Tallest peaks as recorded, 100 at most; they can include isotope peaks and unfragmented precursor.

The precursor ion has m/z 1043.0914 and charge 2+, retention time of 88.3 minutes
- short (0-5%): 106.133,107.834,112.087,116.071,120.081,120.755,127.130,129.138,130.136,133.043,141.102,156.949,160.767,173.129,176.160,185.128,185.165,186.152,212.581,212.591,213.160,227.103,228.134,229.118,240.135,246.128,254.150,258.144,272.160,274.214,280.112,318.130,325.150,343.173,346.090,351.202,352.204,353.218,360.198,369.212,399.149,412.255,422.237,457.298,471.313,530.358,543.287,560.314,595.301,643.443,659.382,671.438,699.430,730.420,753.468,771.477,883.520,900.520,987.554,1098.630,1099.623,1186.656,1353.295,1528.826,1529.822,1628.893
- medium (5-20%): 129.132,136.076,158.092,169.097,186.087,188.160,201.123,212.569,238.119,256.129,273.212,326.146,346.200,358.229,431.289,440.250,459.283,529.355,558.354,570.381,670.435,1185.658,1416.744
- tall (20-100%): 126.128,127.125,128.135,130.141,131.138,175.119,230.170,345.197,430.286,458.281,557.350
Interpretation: [TMT6plex]-DIVLTQ[Deamidated]SPASLAVSLGQR (near certain)
Mods: a TMT 6/10/11-plex tag on the N-terminus and deamidation on Q6
Monoisotopic mass: 2084.1680 Da
Explained intensity: 80%
Neutral mass: 2084.168 Da
Annotation: 175.119 y1, 360.198 y3, 560.314 y5, 659.382 y6, 730.420 y7, 1098.630 y11, 1185.658 y12, 1528.826 y15, 345.197 b1, 458.281 b2, 557.350 b3, 670.435 b4, 771.477 b5, 900.520 b6, 987.554 b7, 158.092 y1-NH3, 343.173 y3-NH3, 543.287 y5-NH3, 753.468 b5-H2O, 430.286 a2, 529.355 a3, 141.102 internal PA-CO, 169.097 internal PA, 173.129 internal SL-CO, 185.128 internal LA, 185.165 internal IV-CO, 186.087 internal GQ, 201.123 internal SL, 213.160 internal IV, 238.119 internal SPA-H2O, 240.135 internal AVS-H2O, 254.150 internal ASL-H2O, 256.129 internal SPA, 258.144 internal AVS, 272.160 internal ASL, 318.130 internal TQ[Deamidated]S, 369.212 internal PASL, 440.250 internal PASLA, 112.087 imm R-NH3, 230.170 tag ion, 126.128 reporter ion, 127.125 reporter ion, 127.130 reporter ion, 128.135 reporter ion, 129.132 reporter ion, 129.138 reporter ion, 130.136 reporter ion, 130.141 reporter ion, 131.138 reporter ion, 346.200 b1 isotope, 431.289 a2 isotope, 459.283 b2 isotope, 530.358 a3 isotope, 558.354 b3 isotope, 671.438 b4 isotope, 1186.656 y12 isotope, 1529.822 y15 isotope

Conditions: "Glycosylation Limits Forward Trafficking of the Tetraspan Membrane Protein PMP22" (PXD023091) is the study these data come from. Sample origin: Homo sapiens. Recorded for this sample: strain: HEK293; material: cell lysate; treatment: anti-myc co-immunoprecipitation (PMP22 bait); extract: anti-myc immunoprecipitate; method: TMT 6-plex, MudPIT LC-MS/MS. Protein digestion was performed with trypsin. Method used for fragmentation: HCD.